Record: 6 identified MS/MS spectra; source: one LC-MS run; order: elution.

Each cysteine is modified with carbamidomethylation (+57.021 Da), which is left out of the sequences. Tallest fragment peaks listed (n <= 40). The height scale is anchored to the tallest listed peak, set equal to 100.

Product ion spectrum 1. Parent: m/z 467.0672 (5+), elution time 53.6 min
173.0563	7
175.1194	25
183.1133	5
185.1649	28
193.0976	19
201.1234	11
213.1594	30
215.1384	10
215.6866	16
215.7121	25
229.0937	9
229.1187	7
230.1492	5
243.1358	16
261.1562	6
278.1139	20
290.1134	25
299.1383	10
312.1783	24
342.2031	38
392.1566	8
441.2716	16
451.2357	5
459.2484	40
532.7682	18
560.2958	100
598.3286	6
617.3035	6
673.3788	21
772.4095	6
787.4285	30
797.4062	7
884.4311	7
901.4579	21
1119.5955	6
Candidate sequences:
- VLEVITGVATTKVEGVHSLHNK: highly likely, 90%
Precursor error: +1.6 ppm
Identified fragments: 261.1562 -> y2; 598.3286 -> y5; 1119.5955 -> y10; 560.2958 -> y10^2+; 213.1594 -> b2; 342.2031 -> b3; 441.2716 -> b4; 185.1649 -> a2

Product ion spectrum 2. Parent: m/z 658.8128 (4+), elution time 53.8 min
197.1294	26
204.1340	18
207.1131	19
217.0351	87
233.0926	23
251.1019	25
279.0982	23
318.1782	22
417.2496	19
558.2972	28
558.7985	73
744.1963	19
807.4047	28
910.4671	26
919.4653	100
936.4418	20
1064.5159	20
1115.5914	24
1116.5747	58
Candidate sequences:
- YDSTQGRFDGNVEVKEGGFEVNGK: highly likely, 90%
Precursor error: +0.7 ppm
Identified fragments: 204.1340 -> y2; 318.1782 -> y3; 417.2496 -> y4; 807.4047 -> y8; 936.4418 -> y9; 1064.5159 -> y10; 279.0982 -> b2; 251.1019 -> a2

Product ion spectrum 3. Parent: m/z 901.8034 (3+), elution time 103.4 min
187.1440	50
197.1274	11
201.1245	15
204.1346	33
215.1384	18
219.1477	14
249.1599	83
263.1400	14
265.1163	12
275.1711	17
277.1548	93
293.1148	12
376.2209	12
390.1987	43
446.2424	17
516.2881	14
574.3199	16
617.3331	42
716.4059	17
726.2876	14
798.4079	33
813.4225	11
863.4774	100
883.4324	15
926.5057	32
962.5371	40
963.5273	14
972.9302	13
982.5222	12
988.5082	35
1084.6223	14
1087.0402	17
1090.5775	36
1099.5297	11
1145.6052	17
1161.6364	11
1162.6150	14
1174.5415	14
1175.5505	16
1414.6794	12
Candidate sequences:
- KAEIEEILSANSQEAQVFVTGNIGR: highly likely, 90%
Precursor error: +0.3 ppm
Identified fragments: 516.2881 -> y5; 617.3331 -> y6; 716.4059 -> y7; 863.4774 -> y8; 962.5371 -> y9; 1161.6364 -> y11; 813.4225 -> b7; 926.5057 -> b8; 277.1548 -> b5-18^2+; 798.4079 -> b15-18^2+

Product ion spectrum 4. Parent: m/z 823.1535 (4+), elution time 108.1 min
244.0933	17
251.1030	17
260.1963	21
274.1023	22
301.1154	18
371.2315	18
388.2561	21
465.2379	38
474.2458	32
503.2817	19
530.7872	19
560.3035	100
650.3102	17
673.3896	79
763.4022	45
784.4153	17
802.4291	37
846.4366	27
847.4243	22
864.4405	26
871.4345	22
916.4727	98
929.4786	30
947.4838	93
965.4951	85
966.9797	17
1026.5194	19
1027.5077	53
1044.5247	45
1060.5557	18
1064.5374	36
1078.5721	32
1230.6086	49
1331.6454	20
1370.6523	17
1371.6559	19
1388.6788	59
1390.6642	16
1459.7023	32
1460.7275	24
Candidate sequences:
- ATSKFDLTTIATGDYSSAAGTWQNELGDQLK: almost certain, 99%
Precursor error: +1.9 ppm
Identified fragments: 260.1963 -> y2; 388.2561 -> y3; 503.2817 -> y4; 560.3035 -> y5; 673.3896 -> y6; 802.4291 -> y7; 916.4727 -> y8; 1044.5247 -> y9; 1230.6086 -> y10; 1331.6454 -> y11; 1388.6788 -> y12; 1459.7023 -> y13; 650.3102 -> b6; 763.4022 -> b7; 864.4405 -> b8; 965.4951 -> b9; 1078.5721 -> b10; 371.2315 -> y3-17; 784.4153 -> y7-18; 1026.5194 -> y9-18; 1027.5077 -> y9-17; 1370.6523 -> y12-18; 1371.6559 -> y12-17; 846.4366 -> b8-18; 847.4243 -> b8-17; 947.4838 -> b9-18; 474.2458 -> b9-18^2+; 1060.5557 -> b10-18; 530.7872 -> b10-18^2+; 871.4345 -> b17-18^2+; 244.0933 -> int(NE); 251.1030 -> int(YS); 274.1023 -> int(TGD); 301.1154 -> int(GDQ)

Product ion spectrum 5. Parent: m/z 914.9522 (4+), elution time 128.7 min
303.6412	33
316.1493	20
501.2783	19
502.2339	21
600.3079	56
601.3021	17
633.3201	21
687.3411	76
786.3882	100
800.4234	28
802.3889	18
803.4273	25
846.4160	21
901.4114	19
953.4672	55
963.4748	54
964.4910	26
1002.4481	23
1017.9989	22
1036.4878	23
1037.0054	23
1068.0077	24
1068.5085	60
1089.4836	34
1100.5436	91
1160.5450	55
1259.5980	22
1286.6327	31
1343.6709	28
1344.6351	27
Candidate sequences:
- VTDFGIAVAFAETSLTQTNSM(ox)LGSVHYLSPEQAR: highly likely, 90%
Precursor error: -0.9 ppm
Identified fragments: 600.3079 -> y5; 687.3411 -> y6; 800.4234 -> y7; 963.4748 -> y8; 1100.5436 -> y9; 1286.6327 -> y11; 1343.6709 -> y12; 802.3889 -> y14^2+; 953.4672 -> y17^2+; 1068.0077 -> y19^2+; 316.1493 -> b3; 633.3201 -> b6; 803.4273 -> b8; 502.2339 -> b5-18; 1068.5085 -> y19^2+ 13C
Probable second peptide in the scan: NMITGAAQMDGAILVVASTDGPMPQTR [z=3] - 501.2783 -> y4; 786.3882 -> y7; 901.4114 -> y8; 1259.5980 -> y12

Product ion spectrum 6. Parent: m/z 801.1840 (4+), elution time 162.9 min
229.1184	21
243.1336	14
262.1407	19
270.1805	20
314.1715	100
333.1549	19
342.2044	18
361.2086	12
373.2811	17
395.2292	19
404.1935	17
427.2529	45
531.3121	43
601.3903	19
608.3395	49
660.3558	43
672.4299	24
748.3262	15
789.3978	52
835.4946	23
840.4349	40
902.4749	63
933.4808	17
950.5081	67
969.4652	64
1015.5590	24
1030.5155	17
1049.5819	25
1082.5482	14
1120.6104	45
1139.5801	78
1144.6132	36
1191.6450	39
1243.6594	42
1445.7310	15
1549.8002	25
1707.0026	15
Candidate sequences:
- GIVSPANYNTPTQIVIGGEVAAVDYAVELLK: highly likely, 90%
Precursor error: +3.1 ppm
Identified fragments: 373.2811 -> y3; 601.3903 -> y5; 672.4299 -> y6; 835.4946 -> y7; 950.5081 -> y8; 1049.5819 -> y9; 1120.6104 -> y10; 1191.6450 -> y11; 270.1805 -> b3; 933.4808 -> y8-17; 342.2044 -> int(VEL)
Probable second peptide in the scan: DVVLLDVTPLSLGIETMGGVFTK [z=3] - 314.1715 -> b3; 395.2292 -> y3; 427.2529 -> b4; 608.3395 -> y6; 969.4652 -> y9; 1082.5482 -> y10; 1139.5801 -> y11

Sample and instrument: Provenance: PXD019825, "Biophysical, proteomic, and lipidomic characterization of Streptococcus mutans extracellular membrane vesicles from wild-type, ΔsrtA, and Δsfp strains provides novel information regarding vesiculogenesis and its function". Biological source: Streptococcus mutans serotype C. Streptococcus mutans wild type and deletion mutants of sortase A and the 4'-phosphopantetheinyl transferase Sfp were compared. These runs are the proteomes of cytoplasmic membrane preparations from each strain. The design tests how the gene deletions change the membrane proteome. Sample details: material: cytoplasmic membrane; medium: Terleckyj defined medium; genotype: srtA deletion. Proteins were proteolysed with trypsin. Data acquired on Q Exactive HF.